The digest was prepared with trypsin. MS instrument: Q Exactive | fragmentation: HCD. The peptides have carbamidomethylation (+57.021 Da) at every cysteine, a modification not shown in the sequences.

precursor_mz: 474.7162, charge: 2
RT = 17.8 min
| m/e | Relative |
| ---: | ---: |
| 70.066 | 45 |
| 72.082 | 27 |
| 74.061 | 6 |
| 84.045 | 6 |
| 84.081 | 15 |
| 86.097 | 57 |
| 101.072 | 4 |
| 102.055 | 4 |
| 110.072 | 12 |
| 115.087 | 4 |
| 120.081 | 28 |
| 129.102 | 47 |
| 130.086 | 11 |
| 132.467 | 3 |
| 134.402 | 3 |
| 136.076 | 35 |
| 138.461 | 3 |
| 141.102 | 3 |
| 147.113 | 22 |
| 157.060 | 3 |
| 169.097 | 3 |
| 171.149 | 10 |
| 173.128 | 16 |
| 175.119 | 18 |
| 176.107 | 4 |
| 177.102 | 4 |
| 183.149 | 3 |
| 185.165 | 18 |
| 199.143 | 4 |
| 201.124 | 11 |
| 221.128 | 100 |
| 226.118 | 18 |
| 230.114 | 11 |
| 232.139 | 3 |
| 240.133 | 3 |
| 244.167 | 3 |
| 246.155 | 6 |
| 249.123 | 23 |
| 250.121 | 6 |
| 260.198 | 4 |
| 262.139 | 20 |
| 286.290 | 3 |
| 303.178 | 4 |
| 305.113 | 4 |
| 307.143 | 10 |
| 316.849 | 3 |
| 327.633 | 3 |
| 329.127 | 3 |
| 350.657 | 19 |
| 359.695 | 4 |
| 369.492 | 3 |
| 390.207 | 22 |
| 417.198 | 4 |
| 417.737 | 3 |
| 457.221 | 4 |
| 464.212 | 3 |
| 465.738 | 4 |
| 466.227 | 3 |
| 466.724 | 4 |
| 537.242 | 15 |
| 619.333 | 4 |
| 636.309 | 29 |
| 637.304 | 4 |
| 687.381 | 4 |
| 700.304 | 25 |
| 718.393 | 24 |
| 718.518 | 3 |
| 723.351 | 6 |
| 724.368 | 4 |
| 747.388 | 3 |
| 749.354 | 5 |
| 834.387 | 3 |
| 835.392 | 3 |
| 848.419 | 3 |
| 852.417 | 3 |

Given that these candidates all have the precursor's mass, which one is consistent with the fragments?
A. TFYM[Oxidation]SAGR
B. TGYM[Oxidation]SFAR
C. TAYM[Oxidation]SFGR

A, peptide TFYM[Oxidation]SAGR. The number of matched b and y ions is 8 for A, 2 for B and 3 for C.

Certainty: 0.99
Annotated peaks: y1 175.119 | y2 232.139 | y3 303.178 | y4 390.207 | y5 537.242 | y6 700.304 | y6 2+ 350.657 | b2 249.123 | y6-CH4SO 636.309 | a1 74.061 | a2 221.128 | immonium F 120.081 | immonium Y 136.076